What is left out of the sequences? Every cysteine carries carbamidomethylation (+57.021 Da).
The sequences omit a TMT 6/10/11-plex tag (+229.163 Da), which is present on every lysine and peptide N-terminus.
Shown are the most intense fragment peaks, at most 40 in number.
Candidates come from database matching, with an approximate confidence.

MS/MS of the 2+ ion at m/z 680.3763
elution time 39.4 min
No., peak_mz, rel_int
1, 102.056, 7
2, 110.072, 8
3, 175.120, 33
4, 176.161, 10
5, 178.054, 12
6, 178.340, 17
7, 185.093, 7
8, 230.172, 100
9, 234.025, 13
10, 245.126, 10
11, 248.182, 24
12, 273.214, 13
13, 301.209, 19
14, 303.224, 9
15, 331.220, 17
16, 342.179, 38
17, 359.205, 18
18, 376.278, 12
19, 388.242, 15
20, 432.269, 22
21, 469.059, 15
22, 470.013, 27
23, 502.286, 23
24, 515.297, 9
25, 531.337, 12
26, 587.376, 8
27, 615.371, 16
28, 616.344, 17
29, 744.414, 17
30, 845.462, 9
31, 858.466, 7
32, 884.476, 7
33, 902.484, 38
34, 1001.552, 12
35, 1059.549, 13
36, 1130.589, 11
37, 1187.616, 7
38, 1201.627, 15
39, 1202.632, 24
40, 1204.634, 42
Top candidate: ASNLETGVPSR [very high]
Modifications: only the fixed ones
Protein match: Immunoglobulin kappa variable 1-33 (IGKV1-33, P01594)
Residues: 73-83
Species: Homo sapiens
Neutral mass: 1358.738 Da
Specificity: one end was not made by the enzyme
Assignments:
y1 175.120
y3 359.205
y5 515.297
y6 616.344
y8 858.466
y10 1059.549
b1 301.209
b2 388.242
b3 502.286
b4 615.371
b5 744.414
b6 845.462
b7 902.484
b8 1001.552
y2-NH3 245.126
y3-NH3 342.179
b7-H2O 884.476
a1 273.214
a4 587.376
internal PS 185.093
immonium E 102.056
tag ion 230.172

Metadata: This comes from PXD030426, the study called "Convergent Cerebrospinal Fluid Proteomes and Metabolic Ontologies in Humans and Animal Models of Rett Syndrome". The study's record names Homo sapiens and Rattus norvegicus. The peptides result from digestion with trypsin. The spectra come from Orbitrap Fusion Lumos, and fragmentation was by HCD.